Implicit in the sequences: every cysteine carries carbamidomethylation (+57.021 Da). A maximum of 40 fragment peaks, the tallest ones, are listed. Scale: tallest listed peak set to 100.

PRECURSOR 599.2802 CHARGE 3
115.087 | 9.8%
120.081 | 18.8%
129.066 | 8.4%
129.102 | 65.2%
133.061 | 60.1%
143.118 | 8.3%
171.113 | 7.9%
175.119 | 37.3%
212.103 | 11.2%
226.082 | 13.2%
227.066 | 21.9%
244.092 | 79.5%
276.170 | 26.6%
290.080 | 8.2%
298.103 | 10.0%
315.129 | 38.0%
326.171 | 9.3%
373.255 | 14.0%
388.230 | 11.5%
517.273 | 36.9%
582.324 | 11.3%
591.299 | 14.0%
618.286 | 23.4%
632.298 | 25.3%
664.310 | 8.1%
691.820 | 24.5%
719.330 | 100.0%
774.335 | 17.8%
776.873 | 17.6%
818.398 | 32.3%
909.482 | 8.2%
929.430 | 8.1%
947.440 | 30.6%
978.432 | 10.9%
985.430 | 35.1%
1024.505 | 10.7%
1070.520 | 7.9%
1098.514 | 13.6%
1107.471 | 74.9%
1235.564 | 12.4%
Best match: DQAVFKCEVSDENVR
Confidence: secure, 99%
Modified residues: only the fixed ones; Molecular formula: C74H118N22O28S; Monoisotopic mass: 1794.8207 Da; Matched intensity: 69%; Bonds covered: 12 of 14; Species: Homo sapiens; Observed mass: 1794.819 Da
Ion assignments:
  175.119 y1
  388.230 y3
  517.273 y4
  632.298 y5
  719.330 y6
  818.398 y7
  947.440 y8
  1107.471 y9
  1235.564 y10
  618.286 y10^2
  691.820 y11^2
  776.873 y13^2
  244.092 b2
  315.129 b3
  978.432 b8
  929.430 y8-18
  226.082 b2-18
  227.066 b2-17
  298.103 b3-17
  143.118 int AV-28
  171.113 int AV
  276.170 int FK
  290.080 int CE
  120.081 immonium F

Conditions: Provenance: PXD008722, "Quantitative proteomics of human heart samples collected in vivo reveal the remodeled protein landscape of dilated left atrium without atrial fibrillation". Sample origin: Homo sapiens. Sample conditions: material: right atrium biopsy; clinical group: mitral valve regurgitation; fraction: 2. The sample was digested using trypsin. Recorded with HCD fragmentation (instrument: Q Exactive).